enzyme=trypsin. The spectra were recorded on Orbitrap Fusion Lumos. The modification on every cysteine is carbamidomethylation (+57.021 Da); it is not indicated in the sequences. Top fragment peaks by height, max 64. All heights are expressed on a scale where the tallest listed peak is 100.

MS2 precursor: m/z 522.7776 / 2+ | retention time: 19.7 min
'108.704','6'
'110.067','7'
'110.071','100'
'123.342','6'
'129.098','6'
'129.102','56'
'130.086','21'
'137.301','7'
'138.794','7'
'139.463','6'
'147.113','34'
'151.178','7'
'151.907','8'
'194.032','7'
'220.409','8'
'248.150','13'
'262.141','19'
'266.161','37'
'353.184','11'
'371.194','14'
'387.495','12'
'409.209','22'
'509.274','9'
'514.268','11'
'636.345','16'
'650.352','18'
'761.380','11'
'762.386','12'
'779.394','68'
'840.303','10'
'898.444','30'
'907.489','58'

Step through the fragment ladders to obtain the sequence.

The precursor sits at m/z 522.7776 with charge 2+, so the neutral mass is 1043.541 Da.

Series: y; read from: C-terminus; start: water plus a proton (19.018):
y1 147.113: +128.095 = K
y2 262.141: +115.028 = D
y3 409.209: +147.068 = F
y5 650.352: +241.143 = tentatively L/I + Q, order unknown
y6 779.394: +129.042 = E
y7 907.489: +128.095 = K
Interval from the last y ion to the full peptide (MH+): 137.06 = H

b ladder, starting at 1.007 for a proton, read from the N-terminus:
b2 266.161: +265.154 = tentatively H + K, order unknown
b 636.345: +370.184 = residues left unassigned
b 898.444: +262.099 = tentatively D + F, or M + M, order unknown
From the end of the b ladder to the whole peptide (MH+, less water): 128.09 = K

The steps fix HKE(241.143 Da)FDK, where a mass stands for residues that they leave open.

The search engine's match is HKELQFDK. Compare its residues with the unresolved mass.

LQ accounts for the 241.143 gap (calc. 241.143).
Whole peptide: calculated 1043.540 Da, measured 1043.541.

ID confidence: very strong
Identified fragments:
110.071 imm(H)
779.394 y6
907.489 y7
129.102 y1-H2O
266.161 b2
147.113 y1
898.444 b7
409.209 y3
130.086 y1-NH3
262.141 y2
650.352 y5
636.345 b5
371.194 ELQ internal
248.150 b2-H2O
514.268 parent-NH3^2+
761.380 y6-H2O
353.184 ELQ-H2O internal